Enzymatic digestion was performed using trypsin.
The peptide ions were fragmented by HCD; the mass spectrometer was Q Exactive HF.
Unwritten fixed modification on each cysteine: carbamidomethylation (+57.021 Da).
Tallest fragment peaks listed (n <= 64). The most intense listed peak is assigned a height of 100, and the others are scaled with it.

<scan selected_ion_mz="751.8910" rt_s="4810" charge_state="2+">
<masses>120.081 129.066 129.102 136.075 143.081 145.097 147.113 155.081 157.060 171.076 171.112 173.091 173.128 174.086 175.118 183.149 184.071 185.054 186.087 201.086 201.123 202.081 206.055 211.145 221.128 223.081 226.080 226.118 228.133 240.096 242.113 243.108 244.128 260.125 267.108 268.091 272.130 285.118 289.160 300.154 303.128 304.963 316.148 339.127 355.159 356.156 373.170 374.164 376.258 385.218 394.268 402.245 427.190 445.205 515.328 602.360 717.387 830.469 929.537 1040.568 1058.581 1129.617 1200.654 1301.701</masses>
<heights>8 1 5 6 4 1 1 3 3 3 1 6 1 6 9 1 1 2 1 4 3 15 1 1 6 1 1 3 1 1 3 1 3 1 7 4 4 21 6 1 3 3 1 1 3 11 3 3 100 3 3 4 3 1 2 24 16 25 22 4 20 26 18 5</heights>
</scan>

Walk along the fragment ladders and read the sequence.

The neutral mass is 1501.767 Da for the 2+ precursor at m/z 751.8910.

y series from the C-terminal end, starting value H2O + H+ (19.018):
y1 175.118: +156.100 = R
y2 289.160: +114.042 = N
y3 402.245: +113.085 = L/I
y4 515.328: +113.083 = L/I
y5 602.360: +87.032 = S
y6 717.387: +115.027 = D
y7 830.469: +113.082 = L/I
y8 929.537: +99.068 = V
y9 1058.581: +129.044 = E
y10 1129.617: +71.036 = A
y11 1200.654: +71.037 = A
y12 1301.701: +101.047 = T
Last y ion to whole peptide (MH+): 201.07 = a gap that fits N + S (order open)

We read the b series from the N-terminus, starting from a proton (1.007):
b2 202.081: +201.074 = a gap that fits N + S (order open)
b3 303.128: +101.047 = T
b4 374.164: +71.036 = A
b5 445.205: +71.041 = A

From these steps alone: (201.074 Da)TAAEVLDSLLNR. Each L may be isoleucine.

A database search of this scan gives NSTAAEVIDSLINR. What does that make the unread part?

NS accounts for the 201.074 gap (calc. 201.075).
Its calculated mass is 1501.774 Da, and the precursor gives 1501.767.

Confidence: confident, 99%
Fragment assignments: 143.081 internal AA, 145.097 internal TA-CO, 155.081 internal TA-H2O, 173.091 internal TA, 173.128 internal SL-CO, 174.086 a2, 175.118 y1, 184.071 b2-H2O, 185.054 b2-NH3, 201.086 internal AE, 201.123 internal SL, 202.081 b2, 226.118 internal TAA-H2O, 228.133 internal IN, 242.113 internal STA-H2O, 244.128 internal TAA, 260.125 internal STA, 285.118 b3-H2O, 289.160 y2, 300.154 internal AEV, 303.128 b3, 316.148 internal IDS, 356.156 b4-H2O, 373.170 internal TAAE, 374.164 b4, 385.218 y3-NH3, 402.245 y3, 427.190 b5-H2O, 445.205 b5, 515.328 y4, 602.360 y5, 717.387 y6, 830.469 y7, 929.537 y8, 1040.568 y9-H2O, 1058.581 y9, 1129.617 y10, 1200.654 y11, 1301.701 y12